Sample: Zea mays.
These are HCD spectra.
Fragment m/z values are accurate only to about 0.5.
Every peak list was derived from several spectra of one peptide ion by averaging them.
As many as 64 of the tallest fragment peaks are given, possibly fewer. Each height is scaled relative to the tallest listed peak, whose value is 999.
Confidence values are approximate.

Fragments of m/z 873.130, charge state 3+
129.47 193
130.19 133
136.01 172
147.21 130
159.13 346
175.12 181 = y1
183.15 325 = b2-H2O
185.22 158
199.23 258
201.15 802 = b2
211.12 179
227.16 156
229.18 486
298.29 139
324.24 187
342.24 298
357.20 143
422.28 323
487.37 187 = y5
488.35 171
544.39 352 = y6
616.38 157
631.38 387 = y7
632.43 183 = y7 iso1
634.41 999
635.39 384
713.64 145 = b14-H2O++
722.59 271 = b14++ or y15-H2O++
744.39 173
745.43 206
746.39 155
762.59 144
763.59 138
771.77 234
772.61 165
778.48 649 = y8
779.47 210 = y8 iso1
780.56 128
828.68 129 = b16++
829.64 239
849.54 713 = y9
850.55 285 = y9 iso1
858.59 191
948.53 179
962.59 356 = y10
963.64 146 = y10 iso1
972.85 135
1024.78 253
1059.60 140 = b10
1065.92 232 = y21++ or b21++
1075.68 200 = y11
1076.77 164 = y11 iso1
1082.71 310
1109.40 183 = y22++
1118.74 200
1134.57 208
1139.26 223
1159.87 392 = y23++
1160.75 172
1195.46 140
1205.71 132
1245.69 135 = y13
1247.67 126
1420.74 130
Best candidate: LSVTSNAMVRPTDAVLLAFSGGPASR
ID confidence: confident, 99%
Other contenders: none
PTMs: none | Calculated mass: 2616.3694 Da | Matched intensity: 43% | Backbone bonds with an ion: 13 of 25 | Stretches of unproven order: L1-S2, S5-R10, P11-D13, A14-V15, G22-S25